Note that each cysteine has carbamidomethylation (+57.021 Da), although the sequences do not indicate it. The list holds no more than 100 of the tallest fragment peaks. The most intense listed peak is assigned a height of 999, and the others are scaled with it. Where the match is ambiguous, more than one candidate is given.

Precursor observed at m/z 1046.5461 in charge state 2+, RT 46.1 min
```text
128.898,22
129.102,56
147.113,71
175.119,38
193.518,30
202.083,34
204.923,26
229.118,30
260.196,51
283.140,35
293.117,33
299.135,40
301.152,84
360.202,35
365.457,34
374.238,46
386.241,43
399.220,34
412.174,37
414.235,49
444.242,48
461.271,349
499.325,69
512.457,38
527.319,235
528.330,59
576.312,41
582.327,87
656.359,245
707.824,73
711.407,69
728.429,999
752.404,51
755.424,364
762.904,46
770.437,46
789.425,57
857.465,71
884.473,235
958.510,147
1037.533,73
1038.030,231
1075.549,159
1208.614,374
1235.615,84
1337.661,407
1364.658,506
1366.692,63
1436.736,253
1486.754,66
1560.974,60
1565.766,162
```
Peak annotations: 147.11 y1+; 260.20 y2+; 374.24 y3+; 461.27 y4+; 728.43 y7+; 857.47 y8+; 958.51 y9+; 1208.61 y11+; 1337.66 y12+; 1436.74 y13+; 1565.77 y14+; 301.15 b3+; 414.24 b4+; 527.32 b5+; 656.36 b6+; 755.42 b7+; 884.47 b8+; 1235.62 b11+; 1364.66 b12+; 129.10 y1-H2O+; 444.24 y4-NH3+; 711.41 y7-NH3+; 283.14 b3-H2O+; 386.24 a4+; 499.33 a5+; 1037.53 precursor-H2O++; 1038.03 precursor-NH3++; 202.08 internal SN; 229.12 internal DL; 399.22 internal GDLL; 582.33 internal PGISNI
Sequence: KGDLLEVEYSTEPGISNIK, probability 99%
Modifications: none; Chemical formula: C92H150N22O33; Calculated mass: 2091.0736 Da; Share of listed intensity explained: 84%; Bond coverage: 13 of 18; Source protein: Cancer/testis antigen 55 (CT55, Q8WUE5); Protein's organism: Homo sapiens; Measured neutral mass: 2091.078 Da

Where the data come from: Sample organism: Homo sapiens. The spectra were recorded with HCD fragmentation.